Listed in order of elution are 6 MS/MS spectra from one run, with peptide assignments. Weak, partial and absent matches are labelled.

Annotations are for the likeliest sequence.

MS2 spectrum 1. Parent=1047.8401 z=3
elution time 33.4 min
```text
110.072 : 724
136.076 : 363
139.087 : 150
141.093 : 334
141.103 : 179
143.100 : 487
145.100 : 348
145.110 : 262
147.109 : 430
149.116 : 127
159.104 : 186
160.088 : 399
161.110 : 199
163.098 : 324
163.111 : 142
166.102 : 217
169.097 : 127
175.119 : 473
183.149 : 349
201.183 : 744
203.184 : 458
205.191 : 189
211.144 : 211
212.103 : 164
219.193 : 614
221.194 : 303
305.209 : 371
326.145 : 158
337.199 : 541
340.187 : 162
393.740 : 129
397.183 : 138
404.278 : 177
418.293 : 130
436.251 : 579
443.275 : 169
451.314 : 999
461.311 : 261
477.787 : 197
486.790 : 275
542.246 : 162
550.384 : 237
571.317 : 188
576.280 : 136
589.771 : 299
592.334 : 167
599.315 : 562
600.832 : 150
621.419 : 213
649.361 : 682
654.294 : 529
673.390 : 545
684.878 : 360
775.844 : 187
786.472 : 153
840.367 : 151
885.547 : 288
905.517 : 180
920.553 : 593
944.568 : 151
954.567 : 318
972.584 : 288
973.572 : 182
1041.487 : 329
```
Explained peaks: imm. H 110.07, imm. Y 136.08, intact tag 305.21, int(EPL) 340.19, b1 436.25, y1 451.31, int(PLESD) 542.25, y2 550.38, a2 571.32, b7^2+ 589.77, b2 599.32, y3 621.42, b8^2+ 654.29, b10^2+ 775.84, b11^2+ 840.37, y6 920.55, b6 1041.49
ID: (+304.21)-MYPETDHEWGEPLESDPAMAVK(+304.21) selected as M+1
Confidence: 99%
Mods: an iTRAQ 8-plex tag on the N-terminus and an iTRAQ 8-plex tag on K22 | Molecular formula: C125[13C]14H210N32[15N]2O44S2 | Calculated monoisotopic mass: 3139.5092 Da | Explained intensity: 34% | Source protein: Putative oxidoreductase (MAE_11790, B0JSV7) | Organism: Microcystis aeruginosa

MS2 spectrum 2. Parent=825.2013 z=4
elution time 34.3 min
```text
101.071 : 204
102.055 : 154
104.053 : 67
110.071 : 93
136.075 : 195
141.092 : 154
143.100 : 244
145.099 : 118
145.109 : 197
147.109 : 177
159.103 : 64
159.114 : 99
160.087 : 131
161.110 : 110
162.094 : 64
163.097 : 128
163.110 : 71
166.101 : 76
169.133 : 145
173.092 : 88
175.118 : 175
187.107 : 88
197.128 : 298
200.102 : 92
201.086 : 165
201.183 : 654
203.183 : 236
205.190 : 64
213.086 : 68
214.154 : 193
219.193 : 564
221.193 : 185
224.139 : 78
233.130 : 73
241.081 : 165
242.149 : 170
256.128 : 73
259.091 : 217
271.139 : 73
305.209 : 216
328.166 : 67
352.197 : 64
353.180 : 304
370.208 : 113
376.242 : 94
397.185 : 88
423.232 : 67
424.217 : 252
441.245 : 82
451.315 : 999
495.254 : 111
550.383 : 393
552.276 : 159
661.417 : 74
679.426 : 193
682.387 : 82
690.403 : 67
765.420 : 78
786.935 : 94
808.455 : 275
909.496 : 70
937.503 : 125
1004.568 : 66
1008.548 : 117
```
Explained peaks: a1 101.07, imm. E 102.06, imm. M 104.05, imm. Y 136.08, int(PV-CO) 169.13, int(AE-CO) 173.09, int(SV) 187.11, int(PV) 197.13, int(QA) 200.10, int(AE) 201.09, int(PD) 213.09, a2 214.15, b2-H2O 224.14, int(EE-H2O) 241.08, b2 242.15, int(EE) 259.09, int(QAA) 271.14, intact tag 305.21, int(PVM) 328.17, b3-H2O 352.20, b3-NH3 353.18, b3 370.21, b4-H2O 423.23, b4-NH3 424.22, b4 441.25, y1 451.32, b5-NH3 495.25, y2 550.38, b6-NH3 552.28, y3-H2O 661.42, y3 679.43, b7 682.39, b8-H2O 765.42, b12-H2O^2+ 786.94, y5 937.50, int(PDK(+304.21)YPV) 1004.57, y6 1008.55
ID: QLQAAGLTPDK(+304.21)YPVMSVSVAEEEVK(+304.21)
Confidence: 90%
Mods: an iTRAQ 8-plex tag on K11 and an iTRAQ 8-plex tag on K25 | Molecular formula: C132[13C]14H241N35[15N]2O46S | Calculated monoisotopic mass: 3296.7788 Da | Explained intensity: 58% | Source protein: ABC-type urea transport system substrate-binding protein (MAE_06220, B0JPD3) | Organism: Microcystis aeruginosa

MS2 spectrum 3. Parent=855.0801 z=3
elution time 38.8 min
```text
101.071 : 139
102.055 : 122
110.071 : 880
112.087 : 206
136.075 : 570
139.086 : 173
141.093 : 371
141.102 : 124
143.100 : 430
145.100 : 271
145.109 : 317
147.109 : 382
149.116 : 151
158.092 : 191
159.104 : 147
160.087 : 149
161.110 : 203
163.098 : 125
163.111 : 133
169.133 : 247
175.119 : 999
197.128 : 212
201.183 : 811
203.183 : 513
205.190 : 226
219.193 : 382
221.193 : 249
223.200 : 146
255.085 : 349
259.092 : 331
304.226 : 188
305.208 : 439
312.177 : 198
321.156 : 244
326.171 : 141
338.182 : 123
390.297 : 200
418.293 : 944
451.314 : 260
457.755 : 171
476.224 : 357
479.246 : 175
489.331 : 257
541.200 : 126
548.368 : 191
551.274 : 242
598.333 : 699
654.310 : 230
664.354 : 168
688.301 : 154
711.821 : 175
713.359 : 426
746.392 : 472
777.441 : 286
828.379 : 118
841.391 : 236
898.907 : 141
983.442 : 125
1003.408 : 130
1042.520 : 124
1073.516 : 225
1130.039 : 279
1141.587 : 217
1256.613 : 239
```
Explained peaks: imm. R-NH3 112.09, imm. Y 136.08, y1-NH3 158.09, y1 175.12, y2-NH3 321.16, y2 338.18, a1 390.30, b1 418.29, b2 489.33, y4 598.33, b9^2+ 654.31, b10^2+ 711.82, y5 713.36, y6 828.38, y14^2+ 841.39, y15^2+ 898.91, b15^2+ 983.44, y8 1042.52, y9 1141.59, y10 1256.61
ID: (+304.21)-LAYDDGRDN(-17.03)DVTIDDLFYR
Confidence: 70%

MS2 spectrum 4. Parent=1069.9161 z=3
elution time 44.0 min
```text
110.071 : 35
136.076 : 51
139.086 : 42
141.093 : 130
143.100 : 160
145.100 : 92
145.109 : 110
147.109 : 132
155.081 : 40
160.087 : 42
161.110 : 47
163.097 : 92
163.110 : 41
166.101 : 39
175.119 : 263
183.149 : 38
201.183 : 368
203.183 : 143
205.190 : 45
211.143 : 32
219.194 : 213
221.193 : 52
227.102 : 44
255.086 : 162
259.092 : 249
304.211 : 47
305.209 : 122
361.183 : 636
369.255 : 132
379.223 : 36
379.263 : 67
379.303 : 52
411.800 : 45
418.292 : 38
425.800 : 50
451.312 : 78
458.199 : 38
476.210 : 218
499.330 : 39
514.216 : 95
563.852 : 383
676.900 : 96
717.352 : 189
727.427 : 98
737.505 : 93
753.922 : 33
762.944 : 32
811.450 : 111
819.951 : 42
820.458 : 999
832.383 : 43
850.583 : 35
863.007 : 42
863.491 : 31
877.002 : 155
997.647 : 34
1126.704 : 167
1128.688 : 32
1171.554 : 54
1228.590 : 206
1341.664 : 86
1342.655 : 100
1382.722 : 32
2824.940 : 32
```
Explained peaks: int(GP) 155.08, y1 175.12, int(PL-CO) 183.15, int(PL) 211.14, int(EP) 227.10, y3 361.18, b1^2+ 369.26, b2^2+ 425.80, y4-H2O 458.20, y4 476.21, b3^2+ 499.33, int(PETAD) 514.22, b4^2+ 563.85, b6^2+ 676.90, y6 717.35, b7^2+ 727.43, b1 737.51, b8^2+ 762.94, b9-H2O^2+ 811.45, b9^2+ 820.46, y7 832.38, b2 850.58, b10^2+ 877.00, b3 997.65, b4 1126.70, y10 1171.55, y11 1228.59, y12 1341.66
ID: (+304.21)-K(+304.21)IFEPETADLLLGPLEDQIN(+0.98)GER selected as M+1
Confidence: 90%
Mods: an iTRAQ 8-plex tag on the N-terminus, an iTRAQ 8-plex tag on K1 and deamidation on N20 | Molecular formula: C129[13C]14H232N34[15N]2O46 | Calculated monoisotopic mass: 3205.7332 Da | Explained intensity: 59% | Source protein: McnG protein (mcnG, B0JJX5) | Organism: Microcystis aeruginosa

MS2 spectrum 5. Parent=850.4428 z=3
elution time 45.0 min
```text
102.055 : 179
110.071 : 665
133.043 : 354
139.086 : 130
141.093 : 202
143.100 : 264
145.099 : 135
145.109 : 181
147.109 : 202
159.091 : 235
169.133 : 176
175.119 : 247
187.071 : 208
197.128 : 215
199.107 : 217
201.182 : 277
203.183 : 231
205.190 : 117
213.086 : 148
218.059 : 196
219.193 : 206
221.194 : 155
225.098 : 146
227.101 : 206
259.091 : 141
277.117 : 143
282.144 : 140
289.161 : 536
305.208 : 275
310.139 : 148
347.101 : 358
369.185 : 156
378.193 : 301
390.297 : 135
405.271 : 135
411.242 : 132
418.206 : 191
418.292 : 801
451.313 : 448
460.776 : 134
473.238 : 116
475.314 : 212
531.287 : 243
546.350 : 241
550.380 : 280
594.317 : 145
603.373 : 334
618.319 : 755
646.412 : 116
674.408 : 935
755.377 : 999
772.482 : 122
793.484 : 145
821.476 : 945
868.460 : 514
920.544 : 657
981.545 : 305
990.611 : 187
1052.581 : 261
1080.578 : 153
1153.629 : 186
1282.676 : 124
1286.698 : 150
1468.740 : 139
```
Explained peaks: imm. E 102.06, imm. H 110.07, imm. C(cam) 133.04, y1 175.12, int(GE) 187.07, int(C(+57.02)G) 218.06, int(HS) 225.10, int(EE) 259.09, y3 289.16, int(C(+57.02)GE) 347.10, y7-H2O^2+ 369.19, y7^2+ 378.19, a1 390.30, y4 418.21, b1 418.29, b2 475.31, y5 531.29, b3 546.35, b4 603.37, y6 618.32, a5 646.41, b5 674.41, y7 755.38, a6 793.48, b6 821.48, y8 868.46, b7 920.54, y9 981.55, y10 1052.58, b8 1080.58, y11 1153.63, y12 1282.68, y14 1468.74
ID: (+304.21)-IGAGAFVC(+57.02)GEETALIHSIEGGR selected as M+1
Confidence: 99%
Mods: an iTRAQ 8-plex tag on the N-terminus and carbamidomethylation on C8 | Molecular formula: C103[13C]7H178N31[15N]O35S | Calculated monoisotopic mass: 2547.3058 Da | Explained intensity: 67% | Source protein: Bidirectional hydrogenase diaphorase subunit (hoxF, B0JFG9) | Organism: Microcystis aeruginosa

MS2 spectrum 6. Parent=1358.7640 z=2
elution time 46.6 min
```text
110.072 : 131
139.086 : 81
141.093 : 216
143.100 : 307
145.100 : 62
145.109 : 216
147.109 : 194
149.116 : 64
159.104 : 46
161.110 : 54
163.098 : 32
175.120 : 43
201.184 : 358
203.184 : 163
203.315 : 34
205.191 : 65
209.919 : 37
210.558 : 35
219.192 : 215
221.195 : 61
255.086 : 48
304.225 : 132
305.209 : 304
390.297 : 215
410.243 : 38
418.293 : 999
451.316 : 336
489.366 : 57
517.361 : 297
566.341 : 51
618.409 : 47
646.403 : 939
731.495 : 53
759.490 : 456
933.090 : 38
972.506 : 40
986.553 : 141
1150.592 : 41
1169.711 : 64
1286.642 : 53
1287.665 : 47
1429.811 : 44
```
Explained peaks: imm. H 110.07, intact tag 305.21, a1 390.30, b1 418.29, y1 451.32, a2 489.37, b2 517.36, y2 566.34, a3 618.41, b3 646.40, a4 731.50, b4 759.49, y6 986.55, b8 1169.71, y8 1286.64
ID: (+304.21)-IVELPEIAIFHYGYTVDK(+304.21) selected as M+1
Confidence: 90%
Mods: an iTRAQ 8-plex tag on the N-terminus and an iTRAQ 8-plex tag on K18 | Molecular formula: C115[13C]14H199N27[15N]2O34 | Calculated monoisotopic mass: 2714.5145 Da | Explained intensity: 60% | Source protein: Probable glycosyl transferase (MAE_33430, B0JM80) | Organism: Microcystis aeruginosa

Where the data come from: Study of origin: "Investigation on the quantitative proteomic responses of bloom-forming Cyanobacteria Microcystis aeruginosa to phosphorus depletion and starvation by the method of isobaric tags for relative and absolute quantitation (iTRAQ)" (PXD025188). organism=Microcystis aeruginosa. Conditions of this sample: strain: FACHB-905; material: cells; medium: BG-11 with varied phosphorus; time: 7 days; mixed conditions: phosphorus 5.4 mg/L (2 replicates), 0.054 mg/L (3 replicates), 0 mg/L (3 replicates); fraction: SCX fraction 9. Peptides were produced with trypsin as the protease. Instrument used: Q Exactive HF. Fragmentation used: HCD.